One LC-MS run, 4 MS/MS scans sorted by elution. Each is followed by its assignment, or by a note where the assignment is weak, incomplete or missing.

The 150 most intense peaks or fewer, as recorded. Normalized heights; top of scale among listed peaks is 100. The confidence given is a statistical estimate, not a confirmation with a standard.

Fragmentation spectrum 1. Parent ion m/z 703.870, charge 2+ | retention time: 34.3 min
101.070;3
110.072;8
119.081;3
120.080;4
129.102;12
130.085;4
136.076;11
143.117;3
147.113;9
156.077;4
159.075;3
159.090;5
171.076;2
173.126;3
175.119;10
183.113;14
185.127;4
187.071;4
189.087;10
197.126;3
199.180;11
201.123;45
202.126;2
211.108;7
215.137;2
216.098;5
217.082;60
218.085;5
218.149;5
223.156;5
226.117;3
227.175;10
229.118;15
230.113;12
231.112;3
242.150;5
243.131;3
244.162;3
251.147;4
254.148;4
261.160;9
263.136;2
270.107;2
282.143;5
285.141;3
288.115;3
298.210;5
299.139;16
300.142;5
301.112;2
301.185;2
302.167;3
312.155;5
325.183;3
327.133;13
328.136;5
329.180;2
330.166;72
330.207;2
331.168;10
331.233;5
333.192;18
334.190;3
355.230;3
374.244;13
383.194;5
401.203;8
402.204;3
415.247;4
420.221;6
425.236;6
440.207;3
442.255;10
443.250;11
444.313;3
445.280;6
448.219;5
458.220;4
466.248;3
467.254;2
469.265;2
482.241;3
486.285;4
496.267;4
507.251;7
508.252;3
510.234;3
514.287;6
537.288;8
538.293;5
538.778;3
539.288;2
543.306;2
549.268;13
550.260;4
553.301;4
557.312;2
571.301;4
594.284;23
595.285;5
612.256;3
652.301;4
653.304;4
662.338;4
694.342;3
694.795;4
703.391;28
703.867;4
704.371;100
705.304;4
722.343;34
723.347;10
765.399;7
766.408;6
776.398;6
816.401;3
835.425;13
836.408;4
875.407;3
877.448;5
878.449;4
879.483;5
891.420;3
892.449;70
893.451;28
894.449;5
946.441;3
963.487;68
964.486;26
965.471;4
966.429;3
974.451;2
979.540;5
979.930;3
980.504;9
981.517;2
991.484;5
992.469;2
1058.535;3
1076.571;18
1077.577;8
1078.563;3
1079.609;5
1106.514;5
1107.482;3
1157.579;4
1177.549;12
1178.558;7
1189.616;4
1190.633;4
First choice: SELLAGLQSSGSTR as its M+1 isotope
Est. probability: 99%
Mods: none; Chemical formula: C57H100N18O23; Bond coverage: 10 of 13; Protein's organism: Psylliodes chrysocephalus; Neutral mass: 1405.725 Da (M+1 peak); Residues the ladder does not order: S1-E2, G11-T13
Ions assigned:
mz,ion
330.166,b3
892.449,y9
963.487,y10
217.082,b2
722.343,y7
893.451,y9 M+1
964.486,y10 M+1
594.284,y6
1076.571,y11
835.425,y8
199.180,internal LL-CO
443.250,b4
189.087,a2
227.175,internal LL
331.168,b3 M+1
175.119,y1
723.347,y7 M+1
1077.577,y11 M+1
507.251,y5
420.221,y4
514.287,b5
425.236,b4-H2O
216.098,internal QS
312.155,b3-H2O
894.449,y9 M+2
242.150,internal LQ
595.285,y6 M+1
218.085,b2 M+1
298.210,internal LLA
553.301,b6-H2O
185.127,internal LA
101.070,imm. Q
482.241,y10++
302.167,a3
508.252,y5 M+1
329.180,internal LQS

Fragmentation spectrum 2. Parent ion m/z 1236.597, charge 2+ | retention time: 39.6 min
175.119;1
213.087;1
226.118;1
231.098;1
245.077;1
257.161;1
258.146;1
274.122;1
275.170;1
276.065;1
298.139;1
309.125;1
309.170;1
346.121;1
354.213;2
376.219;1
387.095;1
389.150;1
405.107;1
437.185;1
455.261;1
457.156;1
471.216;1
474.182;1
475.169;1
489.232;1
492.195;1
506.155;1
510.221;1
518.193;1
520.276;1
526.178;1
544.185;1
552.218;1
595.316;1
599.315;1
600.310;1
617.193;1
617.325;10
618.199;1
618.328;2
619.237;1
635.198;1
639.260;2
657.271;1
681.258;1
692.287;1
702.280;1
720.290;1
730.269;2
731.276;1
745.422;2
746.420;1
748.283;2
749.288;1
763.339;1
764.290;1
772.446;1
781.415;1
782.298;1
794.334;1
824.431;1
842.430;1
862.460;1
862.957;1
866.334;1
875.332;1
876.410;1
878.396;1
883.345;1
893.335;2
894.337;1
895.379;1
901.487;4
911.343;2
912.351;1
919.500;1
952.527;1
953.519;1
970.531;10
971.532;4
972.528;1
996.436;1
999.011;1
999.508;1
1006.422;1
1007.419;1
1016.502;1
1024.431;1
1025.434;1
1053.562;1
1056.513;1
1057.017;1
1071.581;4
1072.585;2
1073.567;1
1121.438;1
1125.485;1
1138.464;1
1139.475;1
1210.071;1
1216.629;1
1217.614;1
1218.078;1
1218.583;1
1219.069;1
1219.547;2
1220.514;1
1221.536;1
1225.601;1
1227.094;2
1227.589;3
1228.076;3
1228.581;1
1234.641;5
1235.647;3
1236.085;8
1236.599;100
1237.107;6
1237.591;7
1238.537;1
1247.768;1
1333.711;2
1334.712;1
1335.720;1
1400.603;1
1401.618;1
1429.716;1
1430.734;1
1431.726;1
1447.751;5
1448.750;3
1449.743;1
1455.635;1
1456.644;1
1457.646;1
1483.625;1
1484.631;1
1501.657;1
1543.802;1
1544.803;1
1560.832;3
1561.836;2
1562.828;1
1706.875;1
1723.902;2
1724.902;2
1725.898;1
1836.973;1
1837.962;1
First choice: ETEDC[Carbamidomethyl]LYLNVYTPQKPGSTQK as its M+1 isotope
Est. probability: 99%
Mods: carbamidomethylation on C5; Chemical formula: C107H167N27O38S; Bond coverage: 16 of 20; Protein's organism: Psylliodes chrysocephalus; Neutral mass: 2471.179 Da (M+1 peak); Residues the ladder does not order: E1-T2, P13-Q14, G17-S18, Q20-K21
Ions assigned:
mz,ion
970.531,y9
617.325,y6
1236.085,prec++
1234.641,y11
1447.751,y13
1071.581,y10
971.532,y9 M+1
1227.589,prec-NH3++
1560.832,y14
1448.750,y13 M+1
1235.647,y11 M+1
1561.836,y14 M+1
618.328,y6 M+1
1723.902,y15
1333.711,y12
893.335,b7-H2O
1227.094,prec-H2O++
730.269,b6-H2O
1724.902,y15 M+1
745.422,y7
748.283,b6
1072.585,y10 M+1
354.213,internal PQK
911.343,b7
1334.712,y12 M+1
999.508,y17++ M+1
1024.431,b8
1220.514,b10-NH3
617.193,b5-H2O
1006.422,b8-H2O
457.156,b4-H2O
894.337,b7-H2O M+1
912.351,b7 M+1
635.198,b5
1562.828,y14 M+2
972.528,y9 M+2
1449.743,y13 M+2
1057.017,y18++ M+1
720.290,a6
599.315,y6-H2O
999.011,y17++
1430.734,y13-NH3
862.957,y15++ M+1
1725.898,y15 M+2
1056.513,y18++
226.118,internal PQ
437.185,internal C[Carbamidomethyl]LY
731.276,b6-H2O M+1
389.150,internal DC[Carbamidomethyl]L
376.219,y3
1007.419,b8-H2O M+1
749.288,b6 M+1
1025.434,b8 M+1
1216.629,y11-H2O
1138.464,b9
1501.657,b12
883.345,a7
1431.726,y13-NH3 M+1
213.087,b2-H2O
862.460,y15++
1543.802,y14-NH3
518.193,internal EDC[Carbamidomethyl]L
475.169,b4
746.420,y7 M+1
1335.720,y12 M+2
1121.438,b9-NH3
275.170,y2
1706.875,y15-NH3
1544.803,y14-NH3 M+1
455.261,internal TPQK
387.095,internal EDC[Carbamidomethyl]-H2O
1836.973,y16
258.146,y2-NH3
1837.962,y16 M+1
471.216,internal PGSTQ
1217.614,y11-NH3
231.098,b2
245.077,internal ED
1400.603,b11
276.065,internal DC[Carbamidomethyl]
1401.618,b11 M+1
520.276,y5
274.122,internal C[Carbamidomethyl]L
1053.562,y10-H2O
257.161,y2-H2O
506.155,internal TEDC[Carbamidomethyl]
405.107,internal EDC[Carbamidomethyl]
595.316,internal PQKPGS
996.436,a8
618.199,b5-H2O M+1
1139.475,b9 M+1
1484.631,b12-NH3
952.527,y9-H2O
1483.625,b12-H2O

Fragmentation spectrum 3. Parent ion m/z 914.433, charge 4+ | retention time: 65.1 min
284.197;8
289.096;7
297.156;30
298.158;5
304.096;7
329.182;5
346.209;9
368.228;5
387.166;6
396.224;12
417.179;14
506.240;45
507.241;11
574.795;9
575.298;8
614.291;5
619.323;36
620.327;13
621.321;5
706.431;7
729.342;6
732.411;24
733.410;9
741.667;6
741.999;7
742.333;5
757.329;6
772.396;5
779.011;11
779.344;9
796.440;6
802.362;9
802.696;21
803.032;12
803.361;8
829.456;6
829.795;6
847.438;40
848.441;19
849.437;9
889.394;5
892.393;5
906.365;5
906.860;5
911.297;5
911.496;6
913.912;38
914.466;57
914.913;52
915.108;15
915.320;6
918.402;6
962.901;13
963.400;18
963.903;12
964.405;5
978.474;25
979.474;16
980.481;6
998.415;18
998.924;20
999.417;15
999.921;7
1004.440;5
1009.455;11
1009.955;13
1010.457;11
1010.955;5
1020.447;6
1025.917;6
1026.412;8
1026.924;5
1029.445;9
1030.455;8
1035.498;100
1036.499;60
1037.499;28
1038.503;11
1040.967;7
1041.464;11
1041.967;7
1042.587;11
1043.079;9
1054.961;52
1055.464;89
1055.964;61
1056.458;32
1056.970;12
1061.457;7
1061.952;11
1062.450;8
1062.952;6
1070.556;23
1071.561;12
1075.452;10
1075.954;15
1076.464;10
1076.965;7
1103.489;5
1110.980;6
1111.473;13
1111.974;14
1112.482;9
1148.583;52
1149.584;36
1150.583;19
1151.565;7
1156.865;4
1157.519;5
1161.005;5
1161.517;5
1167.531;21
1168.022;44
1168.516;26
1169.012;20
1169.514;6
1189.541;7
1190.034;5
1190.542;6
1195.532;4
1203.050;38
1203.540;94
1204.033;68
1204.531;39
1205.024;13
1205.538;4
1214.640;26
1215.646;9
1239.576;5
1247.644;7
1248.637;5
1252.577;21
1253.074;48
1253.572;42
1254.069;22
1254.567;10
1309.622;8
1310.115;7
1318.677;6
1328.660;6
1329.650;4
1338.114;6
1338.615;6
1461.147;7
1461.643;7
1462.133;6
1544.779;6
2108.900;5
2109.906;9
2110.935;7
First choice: AIVDC[Carbamidomethyl]GFEHPSEVQHEC[Carbamidomethyl]IPQAVIGMDILC[Carbamidomethyl]QAK as its M+3 isotope
Est. probability: 60%
Close rivals: AIVDC[Carbamidomethyl]GFEHPSEVQHEC[Carbamidomethyl]IPQ[Deamidated]AVIGMDILC[Carbamidomethyl]QAK as its M+2 isotope (confidence 40%)
The extra dalton could be deamidation or an isotope peak.
Protein's organism: Psylliodes chrysocephalus; Neutral mass: 3653.703 Da (M+3 peak)
Ions assigned (top candidate):
mz,ion
1035.498,y9
1055.464,b18++ M+1
1055.964,b18++ M+2
1036.499,y9 M+1
1148.583,y10
1054.961,b18++
1253.074,b22++ M+1
506.240,y4
1253.572,b22++ M+2
847.438,y7
1203.050,b21++
619.323,y5
1149.584,y10 M+1
1056.458,b18++ M+3
297.156,internal PQA
1037.499,y9 M+2
978.474,y8
732.411,y6
1254.069,b22++ M+3
1167.531,b20++
1252.577,b22++
802.696,b21+++ M+1
998.924,b17++ M+1
848.441,y7 M+1
1150.583,y10 M+2
998.415,b17++
979.474,y8 M+1
999.417,b17++ M+2
417.179,internal IGMD
620.327,y5 M+1
803.032,b21+++ M+2
396.224,internal PQAV
507.241,y4 M+1
1038.503,y9 M+3
346.209,y3
733.410,y6 M+1
2109.906,b18 M+1
574.795,y10++
802.362,b21+++
1029.445,b9
803.361,b21+++ M+3
284.197,b3
1030.455,b9 M+1
575.298,y10++ M+1
999.921,b17++ M+3
1247.644,y11
304.096,internal GMD
289.096,internal C[Carbamidomethyl]Q
980.481,y8 M+2
1318.677,y12
918.402,b16++
298.158,internal PQA M+1
2108.900,b18
1103.489,b19++
329.182,y3-NH3
892.393,b8
1248.637,y11 M+1
772.396,y14++
1195.532,b11-H2O

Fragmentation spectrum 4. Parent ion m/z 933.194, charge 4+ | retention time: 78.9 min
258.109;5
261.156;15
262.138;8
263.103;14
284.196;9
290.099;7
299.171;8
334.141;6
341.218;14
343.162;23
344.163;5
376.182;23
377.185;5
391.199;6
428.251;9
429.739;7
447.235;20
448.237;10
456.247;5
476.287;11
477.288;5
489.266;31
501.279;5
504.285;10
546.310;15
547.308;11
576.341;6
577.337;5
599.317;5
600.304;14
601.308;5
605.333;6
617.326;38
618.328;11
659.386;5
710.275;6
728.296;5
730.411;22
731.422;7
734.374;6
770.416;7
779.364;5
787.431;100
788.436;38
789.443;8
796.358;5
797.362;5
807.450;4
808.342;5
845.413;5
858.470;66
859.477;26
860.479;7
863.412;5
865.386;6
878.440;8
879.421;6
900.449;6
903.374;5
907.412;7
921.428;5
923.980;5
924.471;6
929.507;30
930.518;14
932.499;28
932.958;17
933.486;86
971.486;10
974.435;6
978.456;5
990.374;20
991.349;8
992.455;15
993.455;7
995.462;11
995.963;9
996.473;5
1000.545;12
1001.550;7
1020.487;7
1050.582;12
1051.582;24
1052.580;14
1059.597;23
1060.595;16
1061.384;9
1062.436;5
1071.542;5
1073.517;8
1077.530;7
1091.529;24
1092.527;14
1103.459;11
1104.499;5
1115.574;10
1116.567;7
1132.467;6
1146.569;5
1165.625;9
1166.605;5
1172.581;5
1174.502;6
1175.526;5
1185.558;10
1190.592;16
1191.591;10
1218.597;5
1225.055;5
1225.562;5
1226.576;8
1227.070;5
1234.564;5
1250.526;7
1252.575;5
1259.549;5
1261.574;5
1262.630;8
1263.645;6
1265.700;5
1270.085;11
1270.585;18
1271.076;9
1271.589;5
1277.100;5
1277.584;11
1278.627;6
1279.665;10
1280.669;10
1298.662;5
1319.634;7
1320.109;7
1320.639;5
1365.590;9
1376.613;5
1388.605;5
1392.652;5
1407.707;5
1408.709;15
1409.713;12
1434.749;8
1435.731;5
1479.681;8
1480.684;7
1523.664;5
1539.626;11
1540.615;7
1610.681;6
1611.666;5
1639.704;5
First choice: GILGYTEEEVVSSDFISDDHSSVFDAAAGIQLNDK as its M+1 isotope
Est. probability: 99%
Mods: none; Chemical formula: C162H246N40O61; Bond coverage: 23 of 34; Protein's organism: Psylliodes chrysocephalus; Neutral mass: 3728.747 Da (M+1 peak); Residues the ladder does not order: G1-L3, S13-D14, F15-I16, S17-V23, D34-K35
Ions assigned:
mz,ion
787.431,y7
858.470,y8
788.436,y7 M+1
617.326,y5
489.266,y4
929.507,y9
859.477,y8 M+1
1091.529,b10
376.182,y3
343.162,internal LND
730.411,y6
1270.585,y24++ M+1
1190.592,b11
992.455,b9
600.304,y5-NH3
930.518,y9 M+1
263.103,internal DF
341.218,b4
1092.527,b10 M+1
1000.545,y10
995.462,y19++
1270.085,y24++
618.328,y5 M+1
476.287,a5
504.285,b5
1191.591,b11 M+1
1115.574,y11
1271.076,y24++ M+2
995.963,y19++ M+1
284.196,b3
789.443,y7 M+2
1262.630,y12
299.171,internal GIQ
1479.681,b14
262.138,y2
1226.576,y23++
1073.517,b10-H2O
1319.634,y25++
1480.684,b14 M+1
1001.550,y10 M+1
993.455,b9 M+1
429.739,y8++
290.099,internal SSD
770.416,y7-NH3
1116.567,y11 M+1
860.479,y8 M+2
734.374,b7
605.333,b6
334.141,internal FDA
974.435,b9-H2O
1271.589,y24++ M+3
1175.526,b22-H2O++
599.317,y5-H2O
577.337,a6
863.412,b8
1172.581,b11-H2O
845.413,b8-H2O
344.163,internal LND M+1
601.308,y5-NH3 M+1
1261.574,y24-NH3++
1225.055,b23-H2O++
996.473,y19++ M+2
477.288,a5 M+1
456.247,y9-H2O++
1225.562,b23-H2O++ M+1
258.109,internal DAA
1227.070,y23++ M+1
377.185,y3 M+1

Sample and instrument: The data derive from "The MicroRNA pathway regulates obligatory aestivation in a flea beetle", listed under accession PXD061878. The sample is from Psylliodes chrysocephalus. Experimental condition: material: whole body, adult females (pool of 4). Digestion was done with trypsin. The instrument in this experiment was Q Exactive; ions were fragmented by HCD.